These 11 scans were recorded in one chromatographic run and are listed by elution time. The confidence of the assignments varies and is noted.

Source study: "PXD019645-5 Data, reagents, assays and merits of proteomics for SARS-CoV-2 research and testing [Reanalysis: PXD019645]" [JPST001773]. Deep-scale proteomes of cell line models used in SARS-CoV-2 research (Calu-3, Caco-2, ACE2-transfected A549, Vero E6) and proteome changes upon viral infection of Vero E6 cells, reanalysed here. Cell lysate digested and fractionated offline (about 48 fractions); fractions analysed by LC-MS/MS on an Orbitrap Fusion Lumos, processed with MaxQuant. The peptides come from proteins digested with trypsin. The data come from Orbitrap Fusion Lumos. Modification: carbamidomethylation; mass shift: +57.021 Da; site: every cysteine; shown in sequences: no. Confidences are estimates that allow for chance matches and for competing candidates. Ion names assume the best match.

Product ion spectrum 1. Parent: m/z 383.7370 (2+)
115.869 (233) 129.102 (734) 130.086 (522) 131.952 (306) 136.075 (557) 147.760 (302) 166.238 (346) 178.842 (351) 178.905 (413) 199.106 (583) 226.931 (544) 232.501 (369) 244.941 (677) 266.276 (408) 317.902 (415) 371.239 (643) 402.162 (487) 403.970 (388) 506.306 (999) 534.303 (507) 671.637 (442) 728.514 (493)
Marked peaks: none
ID: unidentified

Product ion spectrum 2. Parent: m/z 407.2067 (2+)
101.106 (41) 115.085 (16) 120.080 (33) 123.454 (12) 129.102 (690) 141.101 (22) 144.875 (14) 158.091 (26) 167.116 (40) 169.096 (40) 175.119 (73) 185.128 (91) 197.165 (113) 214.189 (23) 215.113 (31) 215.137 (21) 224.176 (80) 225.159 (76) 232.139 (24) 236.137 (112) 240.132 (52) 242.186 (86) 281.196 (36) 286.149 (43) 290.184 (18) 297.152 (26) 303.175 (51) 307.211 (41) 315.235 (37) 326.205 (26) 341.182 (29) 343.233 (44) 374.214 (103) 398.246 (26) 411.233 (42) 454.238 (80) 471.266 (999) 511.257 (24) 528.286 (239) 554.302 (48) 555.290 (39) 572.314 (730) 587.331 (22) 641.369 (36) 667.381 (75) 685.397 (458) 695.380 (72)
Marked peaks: none
ID: unknown

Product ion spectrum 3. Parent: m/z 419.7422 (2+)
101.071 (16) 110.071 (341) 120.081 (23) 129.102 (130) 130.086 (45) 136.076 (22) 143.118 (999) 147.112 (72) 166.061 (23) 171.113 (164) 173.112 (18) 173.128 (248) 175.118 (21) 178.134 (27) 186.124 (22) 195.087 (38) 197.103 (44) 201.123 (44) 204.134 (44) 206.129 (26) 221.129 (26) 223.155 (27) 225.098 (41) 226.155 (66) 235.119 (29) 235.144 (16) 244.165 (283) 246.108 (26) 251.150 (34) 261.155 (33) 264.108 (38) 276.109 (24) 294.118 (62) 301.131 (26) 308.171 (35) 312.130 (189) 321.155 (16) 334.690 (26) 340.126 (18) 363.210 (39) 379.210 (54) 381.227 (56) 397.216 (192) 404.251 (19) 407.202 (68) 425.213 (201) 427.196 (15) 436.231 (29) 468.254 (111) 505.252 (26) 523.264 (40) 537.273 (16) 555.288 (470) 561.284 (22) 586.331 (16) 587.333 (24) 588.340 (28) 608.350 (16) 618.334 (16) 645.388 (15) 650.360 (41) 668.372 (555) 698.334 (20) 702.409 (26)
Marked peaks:
147.112	y1+
244.165	y2+
381.227	y3+
468.254	y4+
555.288	y5+
668.372	y6+
334.690	y6++
171.113	b2+
129.102	y1-H2O+
130.086	y1-NH3+
226.155	y2-H2O+
537.273	y5-H2O+
650.360	y6-H2O+
143.118	a2+
173.128	internal-LS-CO
197.103	internal-SH-CO
201.123	internal-LS
225.098	internal-SH
235.119	internal-HP
294.118	internal-SSH-H2O
312.130	internal-SSH
425.213	internal-LSSH
110.071	imm. H
ID: GILSSHPK
Posterior probability: 95%
Runners-up: none

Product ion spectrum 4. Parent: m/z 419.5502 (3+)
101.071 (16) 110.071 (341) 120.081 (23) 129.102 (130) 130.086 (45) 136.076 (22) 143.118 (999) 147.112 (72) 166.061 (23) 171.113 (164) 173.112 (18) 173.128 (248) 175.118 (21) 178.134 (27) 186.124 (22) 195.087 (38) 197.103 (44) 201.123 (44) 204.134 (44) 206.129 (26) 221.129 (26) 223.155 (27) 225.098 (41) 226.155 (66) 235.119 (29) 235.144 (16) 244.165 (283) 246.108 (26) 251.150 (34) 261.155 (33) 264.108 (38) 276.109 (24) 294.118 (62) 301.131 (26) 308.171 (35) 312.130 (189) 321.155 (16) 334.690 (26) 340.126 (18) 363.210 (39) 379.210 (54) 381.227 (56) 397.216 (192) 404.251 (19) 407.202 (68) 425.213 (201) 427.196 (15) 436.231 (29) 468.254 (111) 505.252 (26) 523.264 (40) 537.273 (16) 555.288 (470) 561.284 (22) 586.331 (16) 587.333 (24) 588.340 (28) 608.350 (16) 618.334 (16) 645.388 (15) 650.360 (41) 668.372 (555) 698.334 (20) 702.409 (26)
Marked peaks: none
ID: no peptide assigned

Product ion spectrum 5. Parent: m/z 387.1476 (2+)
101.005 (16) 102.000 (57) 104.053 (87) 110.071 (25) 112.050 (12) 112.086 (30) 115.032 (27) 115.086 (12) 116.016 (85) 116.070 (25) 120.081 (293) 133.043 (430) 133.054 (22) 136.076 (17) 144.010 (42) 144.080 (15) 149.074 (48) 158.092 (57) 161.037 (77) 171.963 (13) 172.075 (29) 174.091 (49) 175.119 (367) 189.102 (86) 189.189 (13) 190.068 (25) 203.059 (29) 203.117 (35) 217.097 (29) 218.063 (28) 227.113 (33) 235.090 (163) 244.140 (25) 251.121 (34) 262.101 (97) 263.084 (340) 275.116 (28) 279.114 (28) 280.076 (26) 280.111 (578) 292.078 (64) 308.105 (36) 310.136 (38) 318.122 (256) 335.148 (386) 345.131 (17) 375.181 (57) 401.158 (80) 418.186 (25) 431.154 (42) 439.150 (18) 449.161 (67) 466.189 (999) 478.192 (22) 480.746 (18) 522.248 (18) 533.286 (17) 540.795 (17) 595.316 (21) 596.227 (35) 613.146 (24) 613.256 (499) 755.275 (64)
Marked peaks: none
ID: unassigned

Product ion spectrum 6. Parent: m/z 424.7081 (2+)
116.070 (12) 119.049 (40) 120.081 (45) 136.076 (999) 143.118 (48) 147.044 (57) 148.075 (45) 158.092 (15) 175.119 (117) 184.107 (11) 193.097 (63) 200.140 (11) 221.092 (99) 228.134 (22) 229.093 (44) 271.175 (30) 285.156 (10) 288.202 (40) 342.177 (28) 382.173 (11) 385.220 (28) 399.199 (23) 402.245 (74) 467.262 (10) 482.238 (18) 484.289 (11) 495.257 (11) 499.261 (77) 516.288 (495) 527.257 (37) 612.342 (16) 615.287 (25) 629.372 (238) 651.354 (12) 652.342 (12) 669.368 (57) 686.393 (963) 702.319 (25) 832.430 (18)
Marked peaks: none
ID: no peptide assigned

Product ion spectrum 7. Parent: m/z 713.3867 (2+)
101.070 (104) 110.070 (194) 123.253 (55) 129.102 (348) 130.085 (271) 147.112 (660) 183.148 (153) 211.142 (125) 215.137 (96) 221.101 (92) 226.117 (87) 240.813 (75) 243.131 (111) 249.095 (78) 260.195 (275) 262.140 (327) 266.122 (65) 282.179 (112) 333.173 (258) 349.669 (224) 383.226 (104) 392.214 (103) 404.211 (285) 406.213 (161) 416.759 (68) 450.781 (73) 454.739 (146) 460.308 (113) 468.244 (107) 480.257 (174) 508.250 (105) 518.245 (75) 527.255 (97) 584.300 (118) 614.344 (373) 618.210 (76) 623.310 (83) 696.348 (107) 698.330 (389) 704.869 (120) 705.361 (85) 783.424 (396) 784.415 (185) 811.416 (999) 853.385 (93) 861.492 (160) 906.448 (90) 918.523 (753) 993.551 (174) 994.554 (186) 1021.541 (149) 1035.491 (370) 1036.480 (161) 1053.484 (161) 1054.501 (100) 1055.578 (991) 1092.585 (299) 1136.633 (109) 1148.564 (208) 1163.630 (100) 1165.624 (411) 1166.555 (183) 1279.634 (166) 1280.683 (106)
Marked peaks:
147.112	y1+
260.195	y2+
460.308	y4+
861.492	y9+
918.523	y10+
1055.578	y11+
243.131	b2+
508.250	b4+
853.385	b9+
1053.484	b11+
527.255	b11++
1166.555	b12+
1279.634	b13+
129.102	y1-H2O+
130.085	y1-NH3+
1165.624	y12-H2O+
1035.491	b11-H2O+
1036.480	b11-NH3+
518.245	b11-H2O++
1148.564	b12-H2O+
215.137	a2+
480.257	a4+
704.869	precursor-NH3++
266.122	internal-QH
101.070	imm. Q
110.070	imm. H
ID: LEQHGGSGSLSIIK
Posterior probability: 95%
Runners-up: none

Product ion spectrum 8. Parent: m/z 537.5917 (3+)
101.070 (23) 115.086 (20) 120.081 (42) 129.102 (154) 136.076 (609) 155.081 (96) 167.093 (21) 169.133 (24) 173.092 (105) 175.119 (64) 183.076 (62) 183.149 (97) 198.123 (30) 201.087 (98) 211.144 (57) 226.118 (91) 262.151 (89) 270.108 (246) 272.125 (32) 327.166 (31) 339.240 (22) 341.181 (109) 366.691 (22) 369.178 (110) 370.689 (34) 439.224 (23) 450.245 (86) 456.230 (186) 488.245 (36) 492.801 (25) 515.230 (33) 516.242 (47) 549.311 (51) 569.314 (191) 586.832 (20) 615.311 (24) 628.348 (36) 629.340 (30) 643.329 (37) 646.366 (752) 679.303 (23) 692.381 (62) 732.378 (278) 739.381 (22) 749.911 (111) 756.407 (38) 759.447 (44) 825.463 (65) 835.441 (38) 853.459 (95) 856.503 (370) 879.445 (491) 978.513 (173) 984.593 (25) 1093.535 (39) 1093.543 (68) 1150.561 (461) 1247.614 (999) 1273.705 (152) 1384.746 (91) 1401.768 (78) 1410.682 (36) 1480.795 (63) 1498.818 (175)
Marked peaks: none
ID: unidentified

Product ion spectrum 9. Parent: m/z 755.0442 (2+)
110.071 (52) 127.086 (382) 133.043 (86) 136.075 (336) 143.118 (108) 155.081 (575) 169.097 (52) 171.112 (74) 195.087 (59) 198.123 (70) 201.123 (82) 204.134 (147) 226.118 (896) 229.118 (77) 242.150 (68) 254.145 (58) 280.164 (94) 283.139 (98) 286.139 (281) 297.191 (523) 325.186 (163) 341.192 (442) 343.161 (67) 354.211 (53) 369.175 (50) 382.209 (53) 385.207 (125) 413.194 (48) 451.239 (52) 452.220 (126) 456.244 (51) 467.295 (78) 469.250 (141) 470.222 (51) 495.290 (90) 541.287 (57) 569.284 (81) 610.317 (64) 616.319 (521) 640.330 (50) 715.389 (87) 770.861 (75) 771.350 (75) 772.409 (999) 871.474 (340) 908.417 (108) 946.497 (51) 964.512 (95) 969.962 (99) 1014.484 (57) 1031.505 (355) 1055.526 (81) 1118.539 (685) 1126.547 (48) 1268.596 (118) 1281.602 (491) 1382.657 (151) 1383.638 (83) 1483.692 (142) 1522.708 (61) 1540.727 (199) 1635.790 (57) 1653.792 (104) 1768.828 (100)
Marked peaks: none
ID: no reliable match

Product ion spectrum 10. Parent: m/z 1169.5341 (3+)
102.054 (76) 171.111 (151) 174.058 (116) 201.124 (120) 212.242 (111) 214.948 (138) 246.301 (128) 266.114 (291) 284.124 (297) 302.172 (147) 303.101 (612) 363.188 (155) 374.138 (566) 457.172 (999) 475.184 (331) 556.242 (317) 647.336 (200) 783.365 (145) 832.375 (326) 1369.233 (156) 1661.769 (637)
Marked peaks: none
ID: not identified

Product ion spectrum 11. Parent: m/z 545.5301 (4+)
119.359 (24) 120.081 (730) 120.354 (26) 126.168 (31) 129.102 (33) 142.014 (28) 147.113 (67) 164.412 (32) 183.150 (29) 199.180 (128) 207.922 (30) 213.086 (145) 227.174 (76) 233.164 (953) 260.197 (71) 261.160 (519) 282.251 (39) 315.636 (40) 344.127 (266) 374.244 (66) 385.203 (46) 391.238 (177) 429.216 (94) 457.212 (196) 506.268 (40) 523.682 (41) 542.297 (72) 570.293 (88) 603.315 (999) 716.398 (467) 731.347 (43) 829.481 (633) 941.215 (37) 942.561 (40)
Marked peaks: none
ID: no reliable match